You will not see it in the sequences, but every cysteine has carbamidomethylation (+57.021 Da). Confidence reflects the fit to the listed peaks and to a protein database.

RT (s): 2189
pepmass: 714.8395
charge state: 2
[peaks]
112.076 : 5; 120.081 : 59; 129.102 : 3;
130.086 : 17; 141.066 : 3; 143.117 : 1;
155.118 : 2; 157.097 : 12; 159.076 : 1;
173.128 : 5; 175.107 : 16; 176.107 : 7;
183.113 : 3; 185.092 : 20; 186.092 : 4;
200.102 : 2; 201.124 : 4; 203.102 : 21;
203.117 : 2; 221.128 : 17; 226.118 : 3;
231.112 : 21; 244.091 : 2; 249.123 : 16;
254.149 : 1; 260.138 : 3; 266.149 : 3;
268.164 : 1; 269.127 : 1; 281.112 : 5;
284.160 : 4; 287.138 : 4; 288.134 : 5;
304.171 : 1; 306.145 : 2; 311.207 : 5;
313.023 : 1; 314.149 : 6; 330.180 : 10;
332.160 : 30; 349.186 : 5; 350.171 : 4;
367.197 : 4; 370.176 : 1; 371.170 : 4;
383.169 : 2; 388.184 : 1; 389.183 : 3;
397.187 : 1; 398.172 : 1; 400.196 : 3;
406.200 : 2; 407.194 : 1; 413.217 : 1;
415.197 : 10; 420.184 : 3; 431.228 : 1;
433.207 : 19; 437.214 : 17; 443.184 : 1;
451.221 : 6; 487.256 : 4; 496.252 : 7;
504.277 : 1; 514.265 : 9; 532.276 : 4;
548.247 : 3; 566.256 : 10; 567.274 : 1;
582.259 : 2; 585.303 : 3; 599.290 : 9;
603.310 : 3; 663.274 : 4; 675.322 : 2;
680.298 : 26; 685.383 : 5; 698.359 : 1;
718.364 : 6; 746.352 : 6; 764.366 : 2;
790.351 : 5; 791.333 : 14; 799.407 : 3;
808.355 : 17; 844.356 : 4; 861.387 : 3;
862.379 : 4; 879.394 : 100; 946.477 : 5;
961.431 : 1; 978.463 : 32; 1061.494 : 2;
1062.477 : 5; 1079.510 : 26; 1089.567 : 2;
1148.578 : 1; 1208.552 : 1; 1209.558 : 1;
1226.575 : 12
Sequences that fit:
- TTFTVAQNERFD - 0.99
Chemical formula: C62H93N17O22
Theoretical neutral mass: 1427.6681 Da
Mass error: -2.6 ppm
Bonds covered: 9 of 11
Neutral mass: 1427.664 Da
Stretches of unproven order: F11-D12
What each peak is: {"281.112": "y2", "437.214": "y3", "566.256": "y4", "680.298": "y5", "808.355": "y6", "879.394": "y7", "978.463": "y8", "1079.510": "y9", "1226.575": "y10", "203.102": "b2", "350.171": "b3", "451.221": "b4", "1148.578": "b10", "420.184": "y3-NH3", "548.247": "y4-H2O", "663.274": "y5-NH3", "790.351": "y6-H2O", "791.333": "y6-NH3", "861.387": "y7-H2O", "961.431": "y8-NH3", "1061.494": "y9-H2O", "1062.477": "y9-NH3", "1209.558": "y10-NH3", "185.092": "b2-H2O", "332.160": "b3-H2O", "433.207": "b4-H2O", "532.276": "b5-H2O", "603.310": "b6-H2O", "175.107": "a2", "173.128": "internal TV-CO", "183.113": "internal TV-H2O", "200.102": "internal AQ", "201.124": "internal TV", "221.128": "internal TF-CO", "231.112": "internal TF-H2O", "244.091": "internal NE", "249.123": "internal TF", "400.196": "internal NER", "413.217": "internal VAQN", "120.081": "F immonium"}

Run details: Sampled organism(s): Homo sapiens. The fragmentation method was HCD.